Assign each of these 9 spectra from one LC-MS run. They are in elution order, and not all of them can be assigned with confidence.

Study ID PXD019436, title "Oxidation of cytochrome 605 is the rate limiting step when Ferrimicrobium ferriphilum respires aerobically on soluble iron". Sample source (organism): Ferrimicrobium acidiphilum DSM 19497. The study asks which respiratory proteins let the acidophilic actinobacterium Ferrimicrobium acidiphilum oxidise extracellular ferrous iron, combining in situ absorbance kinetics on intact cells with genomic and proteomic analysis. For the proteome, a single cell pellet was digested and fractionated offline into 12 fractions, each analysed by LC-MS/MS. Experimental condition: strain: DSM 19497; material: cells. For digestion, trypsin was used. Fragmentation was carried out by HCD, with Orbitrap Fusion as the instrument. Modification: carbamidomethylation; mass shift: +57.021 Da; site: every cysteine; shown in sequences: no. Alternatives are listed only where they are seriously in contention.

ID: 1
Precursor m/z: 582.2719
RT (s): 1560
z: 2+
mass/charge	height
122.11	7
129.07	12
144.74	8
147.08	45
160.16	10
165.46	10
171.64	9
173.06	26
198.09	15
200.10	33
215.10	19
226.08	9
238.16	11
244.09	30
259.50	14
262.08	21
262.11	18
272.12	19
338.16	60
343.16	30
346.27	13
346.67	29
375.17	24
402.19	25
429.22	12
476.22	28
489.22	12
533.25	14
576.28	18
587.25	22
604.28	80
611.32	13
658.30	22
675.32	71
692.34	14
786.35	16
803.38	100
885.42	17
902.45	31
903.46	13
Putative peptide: NM(ox)ITGAAQVDGA
P(correct): 99%
Alternatives: none
Mass error: +0.4 ppm; Taxon: Ferrimicrobium acidiphilum
Peak identities: 803.38 is b8+; 604.28 is b6+; 675.32 is b7+; 147.08 is y2+; 200.10 is int AQ; 902.45 is b9+; 244.09 is y3-H2O+; 343.16 is y4-H2O+; 476.22 is b4+; 173.06 is int DG; 375.17 is b3+; 658.30 is b7-NH3+; 587.25 is b6-NH3+; 262.08 is b2+; 272.12 is int VDG; 215.10 is int VD; 576.28 is a6+; 885.42 is b9-NH3+; 786.35 is b8-NH3+; 198.09 is b2-CH4SO+; 533.25 is b5+; 611.32 is b7-CH4SO+; 489.22 is y5+; 129.07 is y2-H2O+

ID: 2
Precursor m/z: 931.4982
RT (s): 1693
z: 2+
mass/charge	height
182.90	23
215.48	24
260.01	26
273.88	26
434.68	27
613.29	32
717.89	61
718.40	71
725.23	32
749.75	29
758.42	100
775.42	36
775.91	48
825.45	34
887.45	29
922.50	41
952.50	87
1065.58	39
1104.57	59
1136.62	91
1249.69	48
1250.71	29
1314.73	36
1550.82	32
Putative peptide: VNVN(deam)GGAIALGHPLGASGTR
P(correct): 85%
Alternatives: none
Mass error: +0.7 ppm; Taxon: Ferrimicrobium acidiphilum
Peak identities: 758.42 is y8+; 1136.62 is y12+; 952.50 is y10+; 718.40 is y16++ isotope; 717.89 is y16++; 1104.57 is b12+; 1249.69 is y13+; 922.50 is p-H2O++; 1065.58 is y11+; 1314.73 is b14+; 775.42 is y17++; 613.29 is b7+

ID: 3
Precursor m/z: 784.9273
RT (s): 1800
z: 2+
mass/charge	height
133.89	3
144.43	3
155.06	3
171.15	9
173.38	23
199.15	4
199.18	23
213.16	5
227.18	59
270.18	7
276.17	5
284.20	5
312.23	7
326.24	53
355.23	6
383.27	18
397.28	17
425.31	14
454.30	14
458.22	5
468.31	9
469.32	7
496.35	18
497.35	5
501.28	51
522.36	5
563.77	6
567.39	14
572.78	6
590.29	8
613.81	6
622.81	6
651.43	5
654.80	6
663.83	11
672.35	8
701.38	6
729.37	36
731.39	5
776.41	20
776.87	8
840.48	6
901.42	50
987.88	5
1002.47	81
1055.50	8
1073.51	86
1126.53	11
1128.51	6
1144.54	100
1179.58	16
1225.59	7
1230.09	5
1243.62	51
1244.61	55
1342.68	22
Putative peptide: ILVVAATDGPMPQTR
P(correct): 98%
Alternatives: none
Mass error: +0.5 ppm; Taxon: Ferrimicrobium acidiphilum
Peak identities: 1144.54 is y11+; 1073.51 is y10+; 1002.47 is y9+; 227.18 is b2+; 1244.61 is y12+ isotope; 326.24 is b3+; 501.28 is y4+; 1243.62 is y12+; 901.42 is y8+; 729.37 is y6+; 199.18 is a2+; 1342.68 is y13+; 776.41 is p-NH3++; 496.35 is b5+; 383.27 is int LVVA; 425.31 is b4+; 567.39 is b6+; 1126.53 is y11-H2O+; 171.15 is int VV-CO; 1055.50 is y10-H2O+; 312.23 is int LVV; 1225.59 is y12-H2O+; 270.18 is int VVA; 840.48 is b9+; 572.78 is y11++; 563.77 is y11-H2O++; 276.17 is y2+; 213.16 is int LV; 199.15 is int VV

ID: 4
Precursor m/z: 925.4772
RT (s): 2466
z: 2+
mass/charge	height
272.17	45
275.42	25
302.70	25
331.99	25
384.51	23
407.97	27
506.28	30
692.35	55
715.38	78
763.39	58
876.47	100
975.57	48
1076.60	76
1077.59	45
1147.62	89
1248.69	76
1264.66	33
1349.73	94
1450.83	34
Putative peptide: VAGDGTTTATVLAWTMVR
P(correct): 90%
Alternatives: none
Mass error: -0.3 ppm; Taxon: Ferrimicrobium acidiphilum
Peak identities: 876.47 is y7+; 1349.73 is y12+; 1147.62 is y10+; 1076.60 is y9+; 1248.69 is y11+; 763.39 is y6+; 692.35 is y5+; 506.28 is y4+

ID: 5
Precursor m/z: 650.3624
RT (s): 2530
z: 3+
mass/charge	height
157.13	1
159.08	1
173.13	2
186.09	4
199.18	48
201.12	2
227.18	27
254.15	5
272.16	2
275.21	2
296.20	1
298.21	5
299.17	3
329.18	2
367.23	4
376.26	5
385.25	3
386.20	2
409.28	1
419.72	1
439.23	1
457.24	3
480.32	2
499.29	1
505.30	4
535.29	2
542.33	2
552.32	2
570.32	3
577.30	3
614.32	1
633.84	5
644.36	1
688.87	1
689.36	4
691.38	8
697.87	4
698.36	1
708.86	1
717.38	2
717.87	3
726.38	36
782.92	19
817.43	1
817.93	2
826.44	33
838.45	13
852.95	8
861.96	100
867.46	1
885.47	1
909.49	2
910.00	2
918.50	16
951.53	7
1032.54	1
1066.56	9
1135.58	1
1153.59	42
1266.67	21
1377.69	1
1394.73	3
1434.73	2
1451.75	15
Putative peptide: LLASIGQISDIFWETKK
P(correct): 99%
Alternatives: none
Mass error: -0.8 ppm; Taxon: Ferrimicrobium acidiphilum
Peak identities: 861.96 is y15++; 199.18 is a2+; 1153.59 is y9+; 726.38 is y12++; 826.44 is y14++; 227.18 is b2+; 1266.67 is y10+; 782.92 is y13++; 918.50 is y16++; 1451.75 is y12+; 838.45 is y6+; 1066.56 is y8+; 691.38 is y5+; 852.95 is y15-H2O++; 951.53 is y7+; 633.84 is y10++; 298.21 is b3+; 376.26 is y3+; 254.15 is int LAS-H2O; 367.23 is b4-H2O+; 697.87 is y11++; 505.30 is y4+; 186.09 is int GQ; 689.36 is y11-NH3++; 1394.73 is y11+; 299.17 is int IGQ; 385.25 is b4+; 577.30 is y9++; 717.87 is y12-NH3++; 910.00 is y16-H2O++ isotope; 386.20 is int SIGQ; 1434.73 is y12-NH3+; 173.13 is int SI-CO; 201.12 is int SI; 480.32 is b5-H2O+; 272.16 is int LAS; 275.21 is y2+; 329.18 is int QIS; 909.49 is y16-H2O++; 717.38 is y12-H2O++; 1135.58 is y9-H2O+; 419.72 is y6++; 159.08 is int AS; 644.36 is p-H2O+++; 817.43 is y14-H2O++; 688.87 is y11-H2O++

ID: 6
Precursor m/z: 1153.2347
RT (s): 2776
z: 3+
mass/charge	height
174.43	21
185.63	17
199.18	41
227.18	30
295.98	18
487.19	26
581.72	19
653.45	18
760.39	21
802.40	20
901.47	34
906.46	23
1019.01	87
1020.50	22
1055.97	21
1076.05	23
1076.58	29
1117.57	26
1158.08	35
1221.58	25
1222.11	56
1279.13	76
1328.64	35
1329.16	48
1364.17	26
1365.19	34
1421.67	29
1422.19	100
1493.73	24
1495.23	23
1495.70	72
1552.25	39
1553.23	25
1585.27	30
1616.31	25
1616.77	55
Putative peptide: IIELM(ox)DAVDEYIPEPDRPLDRPFLMPIED
P(correct): 90%
Alternatives: none
Mass error: -0.3 ppm; Taxon: Ferrimicrobium acidiphilum
Peak identities: 1019.01 is y17++; 1279.13 is y21++; 199.18 is a2+; 1328.64 is y22++; 901.47 is b8+; 227.18 is b2+; 1421.67 is b12+; 1364.17 is y23++; 1117.57 is y9+; 1221.58 is y20++; 802.40 is b7+

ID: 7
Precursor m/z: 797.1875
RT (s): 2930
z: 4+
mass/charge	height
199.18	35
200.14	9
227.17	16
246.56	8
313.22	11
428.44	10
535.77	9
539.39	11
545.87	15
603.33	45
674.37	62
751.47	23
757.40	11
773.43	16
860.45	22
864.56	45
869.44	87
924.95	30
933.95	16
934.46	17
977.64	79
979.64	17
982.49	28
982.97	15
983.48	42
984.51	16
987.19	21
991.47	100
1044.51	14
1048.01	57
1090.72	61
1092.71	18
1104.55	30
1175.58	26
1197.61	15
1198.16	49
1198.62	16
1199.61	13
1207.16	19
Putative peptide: LLLAKPDLLLLDEPTNHLDAESVAWLER with an M+1 precursor
P(correct): 99%
Alternatives: none
Taxon: Ferrimicrobium acidiphilum
Peak identities: 991.47 is y17++; 869.44 is y15++; 977.64 is b9+; 674.37 is y5+; 1090.72 is b10+; 1048.01 is y18++; 1198.16 is b22-NH3++; 603.33 is y4+; 864.56 is b8+; 199.18 is a2+; 1104.55 is y19++; 924.95 is y16-H2O++; 1175.58 is y10+; 751.47 is b7+; 227.17 is b2+; 933.95 is y16++; 773.43 is y6+; 545.87 is b10++; 982.97 is y17-NH3++; 539.39 is b5+; 313.22 is int LAK; 200.14 is int AK

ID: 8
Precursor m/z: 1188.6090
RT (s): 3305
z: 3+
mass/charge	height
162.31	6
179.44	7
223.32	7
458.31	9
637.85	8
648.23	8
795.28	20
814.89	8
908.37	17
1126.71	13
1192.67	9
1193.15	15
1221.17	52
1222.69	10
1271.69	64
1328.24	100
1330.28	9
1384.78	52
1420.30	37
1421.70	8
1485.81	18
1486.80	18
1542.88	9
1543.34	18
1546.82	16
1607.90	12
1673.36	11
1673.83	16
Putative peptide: AMM(ox)QDMAILTGGQVISEEVGLKLENTTLDLLGR with an M+1 precursor
P(correct): 50%
Alternatives: AM(ox)MQDMAILTGGQVISEEVGLKLENTTLDLLGR with an M+1 precursor, probability 40%
Taxon: Ferrimicrobium acidiphilum
Peak identities (first sequence): 1328.24 is y25++; 1271.69 is y24++; 1384.78 is y26++; 1221.17 is y23++; 1420.30 is y27++; 795.28 is b7+; 1543.34 is y29++; 1485.81 is y28++; 908.37 is b8+; 1192.67 is y22++; 1542.88 is y14+; 458.31 is y4+

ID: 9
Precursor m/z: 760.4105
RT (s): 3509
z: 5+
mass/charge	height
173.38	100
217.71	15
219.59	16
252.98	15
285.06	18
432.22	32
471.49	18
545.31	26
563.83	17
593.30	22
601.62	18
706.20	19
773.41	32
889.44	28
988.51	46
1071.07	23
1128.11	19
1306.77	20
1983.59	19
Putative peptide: KAMLQDMAVLTGGQVIAEEVGLKLENATLDLLGEAR with an M+1 precursor
P(correct): 60%
Alternatives: none
Peak identities: 988.51 is b9+; 432.22 is y4+; 773.41 is y7+; 889.44 is b8+; 545.31 is y5+; 1071.07 is y20++; 593.30 is b11-NH3++; 1128.11 is b22++